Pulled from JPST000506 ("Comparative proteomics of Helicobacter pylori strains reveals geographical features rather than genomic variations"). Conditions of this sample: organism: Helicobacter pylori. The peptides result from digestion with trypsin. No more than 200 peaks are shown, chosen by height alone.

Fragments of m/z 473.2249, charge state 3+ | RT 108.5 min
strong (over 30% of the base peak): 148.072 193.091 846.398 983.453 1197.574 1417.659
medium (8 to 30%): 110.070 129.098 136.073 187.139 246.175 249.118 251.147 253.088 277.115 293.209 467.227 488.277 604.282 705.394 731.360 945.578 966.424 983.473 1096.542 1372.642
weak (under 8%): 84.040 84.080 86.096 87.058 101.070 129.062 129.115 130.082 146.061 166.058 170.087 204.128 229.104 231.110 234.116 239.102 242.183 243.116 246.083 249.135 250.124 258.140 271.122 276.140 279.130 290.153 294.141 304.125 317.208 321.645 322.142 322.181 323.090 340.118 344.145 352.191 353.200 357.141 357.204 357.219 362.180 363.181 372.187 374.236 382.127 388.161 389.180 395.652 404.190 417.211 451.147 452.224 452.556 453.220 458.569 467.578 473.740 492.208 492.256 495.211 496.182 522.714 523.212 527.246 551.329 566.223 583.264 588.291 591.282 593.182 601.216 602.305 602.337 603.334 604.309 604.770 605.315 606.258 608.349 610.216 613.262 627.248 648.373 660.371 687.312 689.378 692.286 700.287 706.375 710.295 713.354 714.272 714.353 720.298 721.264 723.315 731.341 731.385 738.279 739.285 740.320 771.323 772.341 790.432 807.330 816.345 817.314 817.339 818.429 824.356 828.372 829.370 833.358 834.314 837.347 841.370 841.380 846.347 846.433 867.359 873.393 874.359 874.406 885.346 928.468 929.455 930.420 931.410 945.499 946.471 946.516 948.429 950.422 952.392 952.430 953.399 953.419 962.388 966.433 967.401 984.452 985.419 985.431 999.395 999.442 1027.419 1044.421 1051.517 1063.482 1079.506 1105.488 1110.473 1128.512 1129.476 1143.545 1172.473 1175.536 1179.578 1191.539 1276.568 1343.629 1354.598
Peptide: [Carbamidomethyl]-YTIHDENNQVK (medium, 80%)
Observed mass: 1416.653 Da
Fragment ions:
y3 374.24
y4 488.28
y5 602.34
y6 731.36
y7 846.40
y8 983.45
y9 1096.54
y10 1197.57
b2 322.14
b5 687.31
b6 816.35
b8 1044.42
b8++ 522.71
b9 1172.47
y3-NH3 357.22
y6-H2O 713.35
y6-NH3 714.35
y7-H2O 828.37
y8-NH3 966.42
y9-NH3 1079.51
y10-H2O 1179.58
b2-H2O 304.13
b3-H2O 417.21
b8-NH3 1027.42
a2 294.14
prec-H2O+++ 467.23
imm. K-NH3 84.08
imm. L/I 86.10
imm. Q 101.07
imm. H 110.07
imm. Y 136.07
b8++ isotope 523.21
y7-H2O isotope 829.37
y8 isotope 984.45